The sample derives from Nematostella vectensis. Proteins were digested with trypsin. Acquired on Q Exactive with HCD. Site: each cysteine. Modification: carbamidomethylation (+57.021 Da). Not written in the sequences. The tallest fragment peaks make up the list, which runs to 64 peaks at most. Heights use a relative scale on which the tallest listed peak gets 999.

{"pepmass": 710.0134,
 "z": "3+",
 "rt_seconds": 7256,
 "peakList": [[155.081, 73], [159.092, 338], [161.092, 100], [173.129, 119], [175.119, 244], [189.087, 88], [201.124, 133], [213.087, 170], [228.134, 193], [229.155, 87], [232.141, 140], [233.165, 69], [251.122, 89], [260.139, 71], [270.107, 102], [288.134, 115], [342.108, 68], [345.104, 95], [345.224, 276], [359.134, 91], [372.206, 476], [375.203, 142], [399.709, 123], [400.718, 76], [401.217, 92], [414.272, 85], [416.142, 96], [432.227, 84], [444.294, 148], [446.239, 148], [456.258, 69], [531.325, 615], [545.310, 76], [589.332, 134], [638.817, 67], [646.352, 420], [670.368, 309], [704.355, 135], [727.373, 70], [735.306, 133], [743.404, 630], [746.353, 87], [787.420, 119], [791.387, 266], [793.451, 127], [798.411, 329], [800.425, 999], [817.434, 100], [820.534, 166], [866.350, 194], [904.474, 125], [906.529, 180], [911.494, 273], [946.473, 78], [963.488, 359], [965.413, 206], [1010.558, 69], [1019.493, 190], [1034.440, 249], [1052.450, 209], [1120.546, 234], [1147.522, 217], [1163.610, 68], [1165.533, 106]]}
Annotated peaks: 175.119 = y1+ +R, 232.141 = y2+ +G, 345.224 = y3+ +I, 444.294 = y4+ +V, 531.325 = y5+ +S, 646.352 = y6+ +D, 743.404 = y7+ +P, 372.206 = y7++, 800.425 = y8+ +G, 400.718 = y8++, 963.488 = y9+ +Y, 1163.610 = y11+ +SL, 189.087 = b2+ +TS, 735.306 = b6+, 866.350 = b7+ +M, 965.413 = b8+ +V, 1052.450 = b9+ +S, 1165.533 = b10+ +L, 1034.440 = b9-H2O+, 1147.522 = b10-H2O+, 161.092 = a2+, 155.081 = internal GP, 173.129 = internal SL-CO, 201.124 = internal SL, 213.087 = internal PD, 270.107 = internal GPD
Leading candidate: TSFFDHMVSLYGPDSVIGR (confident, 99%)
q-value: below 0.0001
Source protein: Superoxide dismutase copper/zinc binding domain-containing protein (NEMVEDRAFT_v1g3582, A7RX84)
Location: 69-87
Measured neutral mass: 2127.018 Da
Order not fixed by the main ion series: T1-S2, F3-H6
Likely co-fragmented peptide: QREEALALVTDLSDSLVDR (3+, m/z 710.71): 589.332 = y5+, 704.355 = y6+, 727.373 = b6+, 791.387 = y7+, 798.411 = b7+, 904.474 = y8+, 911.494 = b8+, 1010.558 = b9+, 1120.546 = y10+